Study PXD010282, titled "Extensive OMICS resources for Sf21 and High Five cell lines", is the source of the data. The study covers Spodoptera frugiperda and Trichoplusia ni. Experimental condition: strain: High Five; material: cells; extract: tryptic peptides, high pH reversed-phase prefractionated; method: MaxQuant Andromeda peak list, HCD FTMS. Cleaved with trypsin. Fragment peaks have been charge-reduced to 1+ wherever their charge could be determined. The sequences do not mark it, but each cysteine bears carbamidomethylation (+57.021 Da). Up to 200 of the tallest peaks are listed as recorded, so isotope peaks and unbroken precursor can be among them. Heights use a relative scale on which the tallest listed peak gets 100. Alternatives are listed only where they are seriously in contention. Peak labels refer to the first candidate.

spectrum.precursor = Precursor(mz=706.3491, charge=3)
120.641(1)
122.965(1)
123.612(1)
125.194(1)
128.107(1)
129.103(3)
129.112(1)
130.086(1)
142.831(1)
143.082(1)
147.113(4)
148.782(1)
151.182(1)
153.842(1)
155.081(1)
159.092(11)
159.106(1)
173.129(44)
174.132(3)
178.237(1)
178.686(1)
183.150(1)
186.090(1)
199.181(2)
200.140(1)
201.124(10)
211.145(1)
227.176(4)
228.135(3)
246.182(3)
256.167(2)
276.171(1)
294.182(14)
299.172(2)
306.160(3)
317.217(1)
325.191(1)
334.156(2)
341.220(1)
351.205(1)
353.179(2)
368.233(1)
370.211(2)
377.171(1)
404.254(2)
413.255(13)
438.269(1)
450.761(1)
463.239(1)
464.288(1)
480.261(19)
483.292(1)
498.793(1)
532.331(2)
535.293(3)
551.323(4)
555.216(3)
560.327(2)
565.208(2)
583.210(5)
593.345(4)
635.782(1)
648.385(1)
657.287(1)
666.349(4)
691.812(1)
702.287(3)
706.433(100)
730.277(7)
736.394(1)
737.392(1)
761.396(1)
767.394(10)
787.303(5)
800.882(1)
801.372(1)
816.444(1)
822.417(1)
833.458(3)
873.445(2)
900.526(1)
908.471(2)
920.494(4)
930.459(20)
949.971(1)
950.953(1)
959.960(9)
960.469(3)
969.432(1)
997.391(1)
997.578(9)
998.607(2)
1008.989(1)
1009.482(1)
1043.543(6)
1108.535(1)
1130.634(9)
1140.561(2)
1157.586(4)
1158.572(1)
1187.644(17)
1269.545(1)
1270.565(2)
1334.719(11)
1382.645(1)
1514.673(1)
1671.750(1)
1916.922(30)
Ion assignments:
147.11	y1 +K
246.18	y2 +V
317.22	y3 +A
404.25	y4 +S
535.29	y5 +M
648.39	y6 +I
833.46	y8 +GQ
920.49	y9 +S
1130.63	y11 +PL
1187.64	y12 +G
1334.72	y13 +F
736.39	y14^2 +H
930.46	y18^2
1916.92	y19 +G
201.12	b2 +TV
129.10	y1-H2O
130.09	y1-NH3
816.44	y8-NH3
949.97	y19-H2O^2
173.13	a2
155.08	internal GP
183.15	internal PL-CO
186.09	internal GQ
211.15	internal PL
299.17	internal GQI
174.13	a2+i
First choice: TVGDDASHFGPLSGQIMSAVK, probability 99%
PTMs: none
Bonds covered: 14 of 20
Source protein: Ribosome assembly protein 1 (LOC113503609, A0A7E5WLA0)
Protein positions: 886-906